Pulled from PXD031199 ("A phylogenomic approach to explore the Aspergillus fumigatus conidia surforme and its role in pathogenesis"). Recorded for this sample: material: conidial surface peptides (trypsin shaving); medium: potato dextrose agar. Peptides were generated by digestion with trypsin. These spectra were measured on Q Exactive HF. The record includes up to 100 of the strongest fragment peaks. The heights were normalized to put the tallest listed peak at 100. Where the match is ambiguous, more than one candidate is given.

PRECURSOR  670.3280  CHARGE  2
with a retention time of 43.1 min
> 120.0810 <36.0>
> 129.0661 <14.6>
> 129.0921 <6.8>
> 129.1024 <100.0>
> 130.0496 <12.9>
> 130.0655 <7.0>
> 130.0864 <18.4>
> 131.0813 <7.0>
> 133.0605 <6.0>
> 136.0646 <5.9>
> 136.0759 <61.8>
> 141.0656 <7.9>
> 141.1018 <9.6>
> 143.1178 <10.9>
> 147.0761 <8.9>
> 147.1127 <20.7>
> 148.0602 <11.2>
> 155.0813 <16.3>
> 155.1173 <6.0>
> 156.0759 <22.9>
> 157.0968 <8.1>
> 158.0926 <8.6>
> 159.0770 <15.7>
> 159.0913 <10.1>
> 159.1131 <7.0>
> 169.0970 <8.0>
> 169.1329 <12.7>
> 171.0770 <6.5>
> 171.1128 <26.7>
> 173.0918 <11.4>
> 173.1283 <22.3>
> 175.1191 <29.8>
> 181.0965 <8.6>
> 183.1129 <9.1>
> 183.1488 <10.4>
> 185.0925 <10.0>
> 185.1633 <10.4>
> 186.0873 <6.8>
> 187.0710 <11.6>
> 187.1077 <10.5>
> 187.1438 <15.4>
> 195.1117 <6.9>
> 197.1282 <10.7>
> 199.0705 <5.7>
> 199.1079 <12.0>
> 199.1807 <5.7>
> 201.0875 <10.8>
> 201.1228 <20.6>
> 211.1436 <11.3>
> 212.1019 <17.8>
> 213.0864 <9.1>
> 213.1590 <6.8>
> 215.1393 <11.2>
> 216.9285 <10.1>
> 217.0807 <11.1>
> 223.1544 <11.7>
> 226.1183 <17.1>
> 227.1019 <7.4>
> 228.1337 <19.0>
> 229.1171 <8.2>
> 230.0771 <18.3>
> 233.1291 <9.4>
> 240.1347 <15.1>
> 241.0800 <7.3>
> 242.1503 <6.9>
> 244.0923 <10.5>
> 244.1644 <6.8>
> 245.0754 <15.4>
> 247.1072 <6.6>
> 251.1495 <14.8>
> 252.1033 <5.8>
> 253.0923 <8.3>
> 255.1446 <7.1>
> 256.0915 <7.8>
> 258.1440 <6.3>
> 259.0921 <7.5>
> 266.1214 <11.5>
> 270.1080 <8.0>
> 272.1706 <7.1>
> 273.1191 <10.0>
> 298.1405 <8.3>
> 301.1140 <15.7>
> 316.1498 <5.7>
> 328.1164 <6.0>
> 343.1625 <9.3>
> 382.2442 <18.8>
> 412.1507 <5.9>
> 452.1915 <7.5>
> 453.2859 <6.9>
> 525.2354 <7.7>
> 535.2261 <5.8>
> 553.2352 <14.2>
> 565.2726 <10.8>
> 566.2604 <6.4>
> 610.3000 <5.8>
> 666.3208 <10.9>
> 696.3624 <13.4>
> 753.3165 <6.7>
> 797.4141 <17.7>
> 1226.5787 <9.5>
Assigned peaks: {"a2": 143.1178, "b2": 171.1128, "b3": 228.1337, "b4": 343.1625, "y3": 382.2442, "y4": 453.2859, "b6-H2O": 525.2354, "y7": 696.3624, "y8": 797.4141, "y13": 1226.5787}
Peptide: IGGDAETGEGAHIL
Confidence: high
Mods: none | Elemental formula: C56H90N16O22 | Calculated mass: 1338.6416 Da | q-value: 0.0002 | Specificity: one end was not made by the enzyme